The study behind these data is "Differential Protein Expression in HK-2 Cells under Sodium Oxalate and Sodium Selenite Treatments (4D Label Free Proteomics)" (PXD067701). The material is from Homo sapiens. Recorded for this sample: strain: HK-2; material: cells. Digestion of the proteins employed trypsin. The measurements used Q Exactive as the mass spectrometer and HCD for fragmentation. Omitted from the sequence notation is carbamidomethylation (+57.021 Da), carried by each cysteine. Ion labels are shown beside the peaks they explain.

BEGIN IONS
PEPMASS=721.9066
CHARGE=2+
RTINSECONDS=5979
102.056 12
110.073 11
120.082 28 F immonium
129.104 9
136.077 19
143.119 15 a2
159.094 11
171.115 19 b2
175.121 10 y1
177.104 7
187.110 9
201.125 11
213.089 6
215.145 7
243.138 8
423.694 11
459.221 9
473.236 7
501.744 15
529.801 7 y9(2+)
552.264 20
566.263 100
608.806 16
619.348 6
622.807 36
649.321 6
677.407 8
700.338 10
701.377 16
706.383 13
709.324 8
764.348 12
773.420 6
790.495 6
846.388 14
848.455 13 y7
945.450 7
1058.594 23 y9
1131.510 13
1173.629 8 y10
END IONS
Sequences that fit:
  AVVDPLFGMQPIR (very strong, 99%)
Mods: none
Monoisotopic mass: 1441.7752 Da
Intensity explained: 22%
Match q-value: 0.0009
Protein match: Asparagine synthetase [glutamine-hydrolyzing] (ASNS, P08243)
Residues: 51-63
Organism: Homo sapiens
Cleavage: one end was not made by the enzyme
Order not shown by the fragments: A1-V2, P5-L6, F7-I12